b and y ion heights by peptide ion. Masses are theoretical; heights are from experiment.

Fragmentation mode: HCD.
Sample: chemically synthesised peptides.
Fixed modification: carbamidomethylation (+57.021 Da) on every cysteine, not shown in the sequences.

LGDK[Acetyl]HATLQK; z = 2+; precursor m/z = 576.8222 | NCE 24
147.113/61 y1+
171.113/5 b2+
275.171/19 y2+
286.140/7 b3+
388.255/18 y3+
434.256/53 y7++
439.740/4 b8++
456.245/17 b4+
489.303/24 y4+
491.769/56 y8++
503.769/20 b9++
520.280/100 y9++
560.340/43 y5+
593.304/31 b5+
664.341/28 b6+
697.399/50 y6+
765.389/26 b7+
878.473/35 b8+
982.532/7 y8+
1006.532/59 b9+

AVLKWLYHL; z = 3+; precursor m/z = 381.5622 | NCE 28
132.102/9 y1+
171.113/25 b2+
269.161/64 y2+
430.245/39 y6++
432.224/37 y3+
486.787/30 y7++
536.321/10 y8++
545.308/21 y4+
731.388/100 y5+
859.482/24 y6+

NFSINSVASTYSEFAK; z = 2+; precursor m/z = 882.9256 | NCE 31
147.113/5 y1+
218.150/11 y2+
262.119/93 b2+
349.151/30 b3+
365.218/21 y3+
462.235/4 b4+
494.261/12 y4+
576.278/3 b5+
581.293/25 y5+
663.310/4 b6+
744.356/23 y6+
762.378/1 b7+
845.404/20 y7+
932.436/55 y8+
1003.473/100 y9+
1102.542/32 y10+
1189.573/37 y11+
1303.616/64 y12+
1416.701/14 y13+
1503.733/18 y14+

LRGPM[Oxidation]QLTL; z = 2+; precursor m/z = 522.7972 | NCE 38
132.102/30 y1+
212.637/3 b4++
233.150/59 y2+
270.192/17 b2+
286.155/24 b5++
327.214/6 b3+
346.234/1 y3+
350.184/16 b6++
406.726/4 b7++
424.267/3 b4+
457.250/7 b8++
571.302/58 b5+
699.361/100 b6+
812.445/25 b7+
913.492/6 b8+
931.503/1 y8+

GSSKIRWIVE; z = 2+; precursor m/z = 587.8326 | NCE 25
145.061/3 b2+
148.060/12 y1+
247.129/27 y2+
360.188/2 b4+
408.230/4 b7++
464.772/35 b8++
472.290/6 y7++
473.272/6 b5+
514.306/100 b9++
515.806/16 y8++
546.292/2 y4+
559.322/4 y9++
629.373/6 b6+
702.393/14 y5+
815.477/25 y6+
928.536/29 b8+
943.572/3 y7+
1027.605/10 b9+
1030.604/4 y8+

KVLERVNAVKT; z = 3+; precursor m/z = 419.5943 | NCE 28
120.066/70 y1+
228.171/15 b2+
248.160/36 y2+
394.243/3 y7++
420.259/39 b7++
455.777/39 b8++
458.764/9 y8++
505.311/36 b9++
515.306/100 y9++
564.840/70 y10++
569.359/15 b10++
910.547/15 b8+
1009.615/15 b9+

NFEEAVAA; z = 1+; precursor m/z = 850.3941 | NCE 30
161.092/4 y2+
262.119/100 b2+
391.161/77 b3+
520.204/66 b4+
591.241/95 b5+
690.309/18 b6+

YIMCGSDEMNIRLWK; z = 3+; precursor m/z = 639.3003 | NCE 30
147.113/8 y1+
277.155/26 b2+
333.192/7 y2+
408.195/2 b3+
446.276/4 y3+
545.297/3 y8++
602.377/8 y4+
646.327/5 y10++
674.838/30 y11++
715.461/3 y5+
754.853/59 y12++
820.373/100 y13++
829.504/8 y6+
876.915/10 y14++
960.545/8 y7+
1089.587/8 y8+
1204.614/4 y9+
1291.646/4 y10+
1348.668/11 y11+

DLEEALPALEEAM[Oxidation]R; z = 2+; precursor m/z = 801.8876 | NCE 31
175.119/1 y1+
229.118/13 b2+
358.161/11 b3+
393.191/3 y3+
466.729/7 y8++
487.203/13 b4+
522.234/3 y4+
523.271/1 y9++
558.241/25 b5+
651.277/4 y5+
671.325/5 b6+
764.361/3 y6+
835.398/3 y7+
932.451/100 y8+
1045.535/13 y9+
1116.572/8 y10+
1245.614/4 y11+

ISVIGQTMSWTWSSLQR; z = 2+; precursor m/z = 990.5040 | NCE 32
175.119/27 y1+
201.123/38 b2+
300.192/57 b3+
303.178/18 y2+
413.276/8 b4+
416.262/10 y3+
470.297/3 b5+
503.294/25 y4+
590.326/52 y5+
598.356/3 b6+
776.405/55 y6+
840.912/3 y14++
877.453/80 y7+
1063.532/50 y8+
1150.564/93 y9+
1281.604/62 y10+
1382.652/73 y11+
1510.711/27 y12+
1567.732/100 y13+
1680.816/13 y14+

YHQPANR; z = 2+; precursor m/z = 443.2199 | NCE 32
175.119/20 y1+
289.162/2 y2+
301.130/77 b2+
360.199/2 y3+
361.688/21 y6++
429.188/19 b3+
457.252/100 y4+
585.310/50 y5+
722.369/4 y6+

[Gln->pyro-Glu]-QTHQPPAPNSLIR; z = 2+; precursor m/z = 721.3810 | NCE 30
175.119/4 y1+
350.146/28 b3+
434.256/2 y8++
478.204/77 b4+
482.782/15 y9++
488.319/3 y4+
575.257/3 b5+
615.341/1 y11++
699.415/12 y6+
743.347/3 b7+
867.505/14 y8+
964.557/100 y9+
1092.616/7 y10+

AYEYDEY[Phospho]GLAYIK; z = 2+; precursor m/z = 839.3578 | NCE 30
147.113/31 y1+
235.108/99 b2+
260.197/25 y2+
364.150/43 b3+
423.260/37 y3+
494.297/30 y4+
657.786/6 y10++
664.403/27 y6+
907.432/40 y7+
1036.475/38 y8+
1151.502/100 y9+
1314.565/81 y10+
1443.608/9 y11+